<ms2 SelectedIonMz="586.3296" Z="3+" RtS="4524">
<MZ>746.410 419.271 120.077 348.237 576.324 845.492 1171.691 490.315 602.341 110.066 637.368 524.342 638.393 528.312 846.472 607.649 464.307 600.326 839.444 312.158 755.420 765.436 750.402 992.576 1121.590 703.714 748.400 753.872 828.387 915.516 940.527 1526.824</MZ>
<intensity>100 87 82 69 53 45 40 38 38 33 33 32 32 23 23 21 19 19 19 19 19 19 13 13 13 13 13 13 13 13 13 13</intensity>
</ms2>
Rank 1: [+144.1021]-HFFIGVFQFAAGK[+144.1021] (almost certain, 99%)
Mods: an iTRAQ 4-plex tag on the N-terminus and an iTRAQ 4-plex tag on K13 | Precursor mass error: -2.0 ppm | Cleavages seen: 7 of 12 | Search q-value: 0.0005
Peak identities:
| m/z | ion |
|---|---|
| 746.410 | b5+ |
| 419.271 | y3+ |
| 348.237 | y2+ |
| 845.492 | b6+ |
| 490.315 | y4+ |
| 637.368 | y5+ |
| 765.436 | y6+ |
| 748.400 | y6-NH3+ |

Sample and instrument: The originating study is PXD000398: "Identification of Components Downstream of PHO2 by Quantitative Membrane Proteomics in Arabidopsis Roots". Organism(s): Arabidopsis thaliana. The study searched for proteins downstream of the ubiquitin-conjugating enzyme PHO2 in Arabidopsis roots. It used iTRAQ-labelled quantitative membrane proteomics, comparing wild type and the pho2 mutant under two phosphate growth conditions, with SCX-fractionated replicate sets. Conditions of this sample: material: root; fraction: SCX fraction 48. Digest: trypsin. Instrument = TripleTOF 5600.